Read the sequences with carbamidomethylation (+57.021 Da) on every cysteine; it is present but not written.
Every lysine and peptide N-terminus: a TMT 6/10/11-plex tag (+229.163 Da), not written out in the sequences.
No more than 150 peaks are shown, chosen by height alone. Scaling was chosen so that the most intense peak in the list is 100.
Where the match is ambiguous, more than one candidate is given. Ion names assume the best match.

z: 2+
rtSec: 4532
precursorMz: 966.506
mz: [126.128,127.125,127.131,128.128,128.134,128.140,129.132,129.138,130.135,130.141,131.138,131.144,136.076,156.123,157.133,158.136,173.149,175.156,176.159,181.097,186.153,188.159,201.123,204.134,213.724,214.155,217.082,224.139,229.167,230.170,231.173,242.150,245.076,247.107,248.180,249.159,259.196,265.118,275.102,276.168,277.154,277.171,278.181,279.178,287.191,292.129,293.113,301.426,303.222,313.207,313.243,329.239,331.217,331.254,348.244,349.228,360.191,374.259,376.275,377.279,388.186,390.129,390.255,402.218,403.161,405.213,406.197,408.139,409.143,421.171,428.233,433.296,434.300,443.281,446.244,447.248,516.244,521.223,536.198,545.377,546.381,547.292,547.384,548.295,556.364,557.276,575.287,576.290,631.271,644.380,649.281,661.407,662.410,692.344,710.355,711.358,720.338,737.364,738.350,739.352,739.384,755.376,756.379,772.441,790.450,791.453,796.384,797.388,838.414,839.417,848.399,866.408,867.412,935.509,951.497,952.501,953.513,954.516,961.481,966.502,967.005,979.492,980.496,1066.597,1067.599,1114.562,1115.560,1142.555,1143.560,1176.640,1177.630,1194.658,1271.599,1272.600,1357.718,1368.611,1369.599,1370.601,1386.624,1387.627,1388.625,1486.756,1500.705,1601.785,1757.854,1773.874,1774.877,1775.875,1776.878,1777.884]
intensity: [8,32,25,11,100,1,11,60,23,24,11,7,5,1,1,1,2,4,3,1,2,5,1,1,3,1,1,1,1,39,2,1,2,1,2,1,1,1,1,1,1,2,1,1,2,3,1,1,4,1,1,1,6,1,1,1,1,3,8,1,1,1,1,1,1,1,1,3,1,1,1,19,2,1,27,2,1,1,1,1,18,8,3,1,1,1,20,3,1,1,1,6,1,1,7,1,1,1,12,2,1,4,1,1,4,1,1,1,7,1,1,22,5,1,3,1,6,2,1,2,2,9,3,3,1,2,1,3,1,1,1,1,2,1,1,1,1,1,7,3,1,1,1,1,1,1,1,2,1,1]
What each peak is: 376.275 [y(1)], 433.296 [y(2)], 546.381 [y(3)], 661.407 [y(4)], 790.450 [y(5)], 953.513 [y(6)], 1066.597 [y(7)], 1194.658 [y(8)], 1357.718 [y(9)], 1486.756 [y(10)], 1601.785 [y(11)], 331.217 [b(1)], 446.244 [b(2)], 575.287 [b(3)], 738.350 [b(4)], 866.408 [b(5)], 979.492 [b(6)], 1142.555 [b(7)], 1271.599 [b(8)], 1386.624 [b(9)], 644.380 [y(4)-NH3], 772.441 [y(5)-H2O], 935.509 [y(6)-H2O], 1176.640 [y(8)-H2O], 1177.630 [y(8)-NH3], 428.233 [b(2)-H2O], 557.276 [b(3)-H2O], 720.338 [b(4)-H2O], 848.399 [b(5)-H2O], 961.481 [b(6)-H2O], 1368.611 [b(9)-H2O], 303.222 [a(1)], 547.292 [a(3)], 710.355 [a(4)], 838.414 [a(5)], 951.497 [a(6)], 1114.562 [a(7)], 966.502 [p^2], 214.155 [int QL-CO], 217.082 [int DE-CO], 242.150 [int QL], 245.076 [int DE], 249.159 [int LY-CO], 265.118 [int EY-CO], 275.102 [int EY-H2O], 277.154 [int LY], 292.129 [int YQ], 293.113 [int EY], 388.186 [int LYE-H2O], 390.129 [int DEY-H2O], 403.161 [int EYQ-H2O], 405.213 [int YQL], 406.197 [int LYE], 408.139 [int DEY], 421.171 [int EYQ], 521.223 [int LYED], 536.198 [int DEYQ], 136.076 [Y immonium], 230.170 [whole tag], 126.128 [reporter], 127.125 [reporter], 127.131 [reporter], 128.128 [reporter], 128.134 [reporter], 128.140 [reporter], 129.132 [reporter], 129.138 [reporter], 130.135 [reporter], 130.141 [reporter], 131.138 [reporter], 131.144 [reporter], 231.173 [whole tag M+1], 377.279 [y(1) M+1], 409.143 [int DEY M+1], 434.300 [y(2) M+1], 447.248 [b(2) M+1], 547.384 [y(3) M+1], 548.295 [a(3) M+1], 576.290 [b(3) M+1], 662.410 [y(4) M+1], 711.358 [a(4) M+1], 739.352 [b(4) M+1], 791.453 [y(5) M+1], 839.417 [a(5) M+1], 867.412 [b(5) M+1], 952.501 [a(6) M+1], 954.516 [y(6) M+1], 967.005 [p^2 M+1], 980.496 [b(6) M+1], 1067.599 [y(7) M+1], 1115.560 [a(7) M+1], 1143.560 [b(7) M+1], 1272.600 [b(8) M+1], 1387.627 [b(9) M+1], 1388.625 [b(9) M+2]
Best hit: TDEYQLYEDIGK - secure, 99%
Modified residues: only the fixed ones
Chemical formula: C81[13C]8H136N16[15N]2O29
Calculated monoisotopic mass: 1930.9930 Da
Explained intensity: 92%
Backbone bonds with an ion: 11 of 11
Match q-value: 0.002
Source protein: Calcium/calmodulin-dependent protein kinase type II subunit beta (Camk2b, P28652)
Taxon: Mus musculus
Neutral mass: 1930.997 Da
Order taken from the database: none

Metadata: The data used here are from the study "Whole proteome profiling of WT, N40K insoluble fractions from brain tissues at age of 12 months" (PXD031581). Derived from Mus musculus. Conditions of this sample: run type: fraction series; material: hippocampus; time: 12 months of age; extract: RIPA-insoluble fraction (8 M urea, 2% SDS); tmt mix: wild type and N40K transgenic; fraction: 28. Proteins were cut into peptides with trypsin. Instrument: Q Exactive HF; fragmentation: HCD.